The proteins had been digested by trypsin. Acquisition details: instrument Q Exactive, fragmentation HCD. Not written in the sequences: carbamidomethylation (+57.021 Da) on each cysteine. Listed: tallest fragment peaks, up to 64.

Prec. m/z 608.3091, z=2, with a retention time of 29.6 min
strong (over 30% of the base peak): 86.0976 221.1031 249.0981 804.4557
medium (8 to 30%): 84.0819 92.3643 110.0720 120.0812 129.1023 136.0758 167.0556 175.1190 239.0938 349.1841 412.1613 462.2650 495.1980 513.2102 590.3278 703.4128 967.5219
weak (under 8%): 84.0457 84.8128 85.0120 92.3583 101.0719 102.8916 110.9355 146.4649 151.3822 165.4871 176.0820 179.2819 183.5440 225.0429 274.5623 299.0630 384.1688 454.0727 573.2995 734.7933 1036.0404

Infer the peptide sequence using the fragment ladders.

With m/z 608.3091 and charge 2+, the precursor has a neutral mass of 1214.604 Da.

y series, C-terminal residue first, counted from water plus a proton (19.018):
y1 175.1190: +156.1012 = R
y3 349.1841: +174.0651 = a mass that would fit S + S
y4 462.2650: +113.0809 = L/I
y5 590.3278: +128.0628 = Q
y6 703.4128: +113.0850 = L/I
y7 804.4557: +101.0429 = T
y8 967.5219: +163.0662 = Y
Intact peptide (MH+) less the final y ion: 248.09 = a gap that may be M(+15.99) + T (this step gives no order)

Reading the b ions from the N-terminus, with a proton (1.007) as the start:
b2 249.0981: +248.0908 = a gap that may be M(+15.99) + T (this step gives no order)
b3 412.1613: +163.0632 = Y
b4 513.2102: +101.0489 = T

From these steps alone: [gap 248.0908]YTLQL[gap 174.0651]R. L is written for L/I.

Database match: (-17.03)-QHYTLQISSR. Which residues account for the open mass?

248.0908 = (-17.03)-QH (calculated 248.091)
174.0651 = SS (calculated 174.064)
The whole peptide comes to 1214.604 Da, against 1214.604 measured.

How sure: firm
Ions assigned:
249.0981	b2
221.1031	a2
86.0976	immonium L/I
804.4557	y7
136.0758	immonium Y
590.3278	y5
703.4128	y6
110.0720	immonium H
967.5219	y8
412.1613	b3
175.1190	y1
349.1841	y3
495.1980	b4-H2O
462.2650	y4
513.2102	b4
573.2995	y5-NH3
101.0719	immonium Q
84.0457	a1
384.1688	a3